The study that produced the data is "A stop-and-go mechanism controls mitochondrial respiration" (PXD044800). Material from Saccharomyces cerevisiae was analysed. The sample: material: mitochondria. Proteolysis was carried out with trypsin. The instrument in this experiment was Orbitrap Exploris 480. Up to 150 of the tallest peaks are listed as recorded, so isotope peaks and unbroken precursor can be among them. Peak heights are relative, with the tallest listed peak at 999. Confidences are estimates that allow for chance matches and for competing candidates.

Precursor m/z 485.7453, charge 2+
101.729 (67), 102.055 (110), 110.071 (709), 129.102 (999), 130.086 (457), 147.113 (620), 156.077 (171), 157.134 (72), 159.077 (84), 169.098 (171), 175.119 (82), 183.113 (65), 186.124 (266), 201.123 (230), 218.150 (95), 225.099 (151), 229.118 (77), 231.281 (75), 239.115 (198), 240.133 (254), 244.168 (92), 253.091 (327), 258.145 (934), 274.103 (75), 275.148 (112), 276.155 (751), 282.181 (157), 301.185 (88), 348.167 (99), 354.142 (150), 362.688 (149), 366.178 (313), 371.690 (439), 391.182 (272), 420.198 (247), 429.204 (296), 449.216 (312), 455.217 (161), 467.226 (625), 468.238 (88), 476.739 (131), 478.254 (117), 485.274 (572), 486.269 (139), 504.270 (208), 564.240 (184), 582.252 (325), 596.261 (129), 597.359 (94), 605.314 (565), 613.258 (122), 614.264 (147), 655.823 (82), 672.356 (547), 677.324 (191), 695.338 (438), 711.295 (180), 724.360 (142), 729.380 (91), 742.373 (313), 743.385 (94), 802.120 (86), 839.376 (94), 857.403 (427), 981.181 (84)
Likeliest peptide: IDHTLDEK (prob. 99%)
PTMs: none
Formula: C41H67N11O16
Error: -0.7 ppm
Intensity explained: 67%
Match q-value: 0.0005
Protein: Succinate dehydrogenase [ubiquinone] flavoprotein subunit, mitochondrial (SDH1, Q00711)
Location: 621-628
Species: Saccharomyces cerevisiae
Precursor neutral mass: 969.476 Da
Termini: one end was not made by the enzyme
Order not shown by the fragments: none
What each peak is:
Imm-E 102.055
Imm-H 110.071
y1-H2O 129.102
y1-NH3 130.086
y1 147.113
a2 201.123
internal DH-CO 225.099
b2 229.118
internal HT 239.115
internal DH 253.091
y2-H2O 258.145
y2 276.155
internal DHT 354.142
y6-H2O 2+ 362.688
b3 366.178
y6 2+ 371.690
y3 391.182
y7-H2O 2+ 420.198
y7 2+ 429.204
b4-H2O 449.216
b4 467.226
precursor-H2O 2+ 476.739
y4 504.270
y5 605.314
b6-H2O 677.324
b6 695.338
y6-H2O 724.360
y6 742.373
y7 857.403